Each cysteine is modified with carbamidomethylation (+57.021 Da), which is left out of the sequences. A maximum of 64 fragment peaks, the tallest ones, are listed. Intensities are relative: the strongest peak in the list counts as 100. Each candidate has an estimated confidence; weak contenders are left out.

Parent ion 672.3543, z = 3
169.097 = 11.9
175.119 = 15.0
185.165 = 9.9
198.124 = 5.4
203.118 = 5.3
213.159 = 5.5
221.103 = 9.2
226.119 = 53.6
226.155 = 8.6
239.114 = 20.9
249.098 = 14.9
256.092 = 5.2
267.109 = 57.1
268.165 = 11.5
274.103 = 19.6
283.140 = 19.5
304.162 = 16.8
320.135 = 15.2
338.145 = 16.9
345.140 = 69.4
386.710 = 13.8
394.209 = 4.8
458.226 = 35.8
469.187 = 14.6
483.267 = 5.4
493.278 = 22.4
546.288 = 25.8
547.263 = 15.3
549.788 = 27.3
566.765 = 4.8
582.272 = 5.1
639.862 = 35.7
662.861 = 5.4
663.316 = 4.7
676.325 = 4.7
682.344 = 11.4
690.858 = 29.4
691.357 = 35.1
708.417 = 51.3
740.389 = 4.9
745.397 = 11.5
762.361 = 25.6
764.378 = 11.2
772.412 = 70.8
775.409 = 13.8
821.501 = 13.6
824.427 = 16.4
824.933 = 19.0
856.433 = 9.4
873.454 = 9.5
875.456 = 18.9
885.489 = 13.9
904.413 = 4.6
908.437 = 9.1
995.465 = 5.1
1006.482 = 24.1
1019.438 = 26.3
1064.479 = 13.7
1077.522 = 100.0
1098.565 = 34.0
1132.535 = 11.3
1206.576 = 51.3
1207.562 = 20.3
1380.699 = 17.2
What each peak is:
745.397 y7
873.454 y8 +Q
1098.565 y10 +PQ
549.788 y10 2+
1380.699 y13 +PGQ
690.858 y13 2+
740.389 y14 2+ +V
824.427 y16 2+ +PA
856.433 y8-NH3
682.344 y13-NH3 2+
691.357 y13 2+ M+1
824.933 y16 2+ M+1
Top hit: AAPQPAVPGQPQQGSFVAHK
How sure: 0.90
Modified residues: none
Chemical formula: C90H139N27O26
Calculated mass: 2014.0385 Da
Mass error: +1.3 ppm
Intensity explained: 17%
Cleavages seen: 6 of 19
Protein match: Zinc finger CCCH domain-containing protein 18 (Zc3h18, Q0P678)
Organism: Mus musculus
Residues whose order the peaks leave open: A1-Q4, P5-A6, P8-Q10, P11-Q12, G14-K20

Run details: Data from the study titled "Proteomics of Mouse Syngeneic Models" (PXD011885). Source organism: Mus musculus. Sample details: strain: 4T1; tumor type: breast cancer; extract: membrane-enriched fraction. The protease here was trypsin. Acquired on Q Exactive with HCD.